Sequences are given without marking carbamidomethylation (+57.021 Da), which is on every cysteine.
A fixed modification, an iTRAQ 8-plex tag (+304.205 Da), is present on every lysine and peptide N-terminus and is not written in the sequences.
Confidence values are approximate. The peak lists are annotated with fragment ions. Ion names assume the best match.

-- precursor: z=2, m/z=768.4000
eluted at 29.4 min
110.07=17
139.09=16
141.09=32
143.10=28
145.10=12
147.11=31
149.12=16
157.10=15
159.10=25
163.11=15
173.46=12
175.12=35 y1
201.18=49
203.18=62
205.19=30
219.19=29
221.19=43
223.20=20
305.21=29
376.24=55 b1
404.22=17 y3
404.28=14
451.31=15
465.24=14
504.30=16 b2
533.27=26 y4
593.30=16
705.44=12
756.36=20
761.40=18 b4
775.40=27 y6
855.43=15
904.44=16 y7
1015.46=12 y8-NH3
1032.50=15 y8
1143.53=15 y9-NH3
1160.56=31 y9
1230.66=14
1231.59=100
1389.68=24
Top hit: AQQELEEQTR (high, 99%)
Mods: only the fixed ones; Mass error: -2.6 ppm; Share of listed intensity explained: 28%; Bond coverage: 7 of 9; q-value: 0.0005; From protein: Moesin (MSN, P26042); Residues: 361-370; Protein's organism: Sus scrofa; Residues the ladder does not order: L5-E6, Q8-T9

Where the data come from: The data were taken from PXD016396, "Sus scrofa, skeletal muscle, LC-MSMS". Organism of origin: Sus scrofa domesticus. The proteins underwent trypsin digestion. Fragmentation: HCD; instrument: Orbitrap Fusion.